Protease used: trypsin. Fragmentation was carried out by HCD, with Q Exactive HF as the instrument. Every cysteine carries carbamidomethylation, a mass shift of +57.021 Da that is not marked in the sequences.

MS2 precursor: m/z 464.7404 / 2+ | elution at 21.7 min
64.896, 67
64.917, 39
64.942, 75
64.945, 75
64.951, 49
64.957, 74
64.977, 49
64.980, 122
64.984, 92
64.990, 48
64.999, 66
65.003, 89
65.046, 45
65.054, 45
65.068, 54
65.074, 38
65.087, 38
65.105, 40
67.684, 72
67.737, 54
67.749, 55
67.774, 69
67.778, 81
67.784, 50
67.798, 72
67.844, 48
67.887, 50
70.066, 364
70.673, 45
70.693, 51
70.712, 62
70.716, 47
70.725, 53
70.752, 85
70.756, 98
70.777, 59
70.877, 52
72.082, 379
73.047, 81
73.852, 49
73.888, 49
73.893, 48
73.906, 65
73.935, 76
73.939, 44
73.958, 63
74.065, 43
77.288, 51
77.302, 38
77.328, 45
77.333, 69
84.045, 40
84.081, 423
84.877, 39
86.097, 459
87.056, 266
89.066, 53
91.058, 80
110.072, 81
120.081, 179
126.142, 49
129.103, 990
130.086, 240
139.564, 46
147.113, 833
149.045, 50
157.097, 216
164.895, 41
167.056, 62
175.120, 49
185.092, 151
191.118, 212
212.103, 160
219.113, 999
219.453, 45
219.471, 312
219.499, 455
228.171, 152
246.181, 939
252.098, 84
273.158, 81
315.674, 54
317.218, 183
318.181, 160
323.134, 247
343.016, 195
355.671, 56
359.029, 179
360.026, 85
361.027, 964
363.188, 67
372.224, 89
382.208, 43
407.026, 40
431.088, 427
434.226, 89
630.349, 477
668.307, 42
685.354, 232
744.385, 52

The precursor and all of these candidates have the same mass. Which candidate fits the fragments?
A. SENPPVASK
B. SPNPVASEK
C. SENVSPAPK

B, i.e. SPNPVASEK.

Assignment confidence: 0.98
Ions assigned: 129.103 (y(1)-H2O) | 147.113 (y(1)) | 630.349 (y(6)) | 84.081 (Imm-K-NH3) | 72.082 (Imm-V) | 70.066 (Imm-P) | 87.056 (Imm-N) | 130.086 (y(1)-NH3) | 157.097 (a(2)) | 185.092 (b(2)) | 434.226 (y(4)) | 363.188 (y(3)) | 315.674 (y(6)²⁺) | 744.385 (y(7)) | 84.045 (Imm-E-H2O)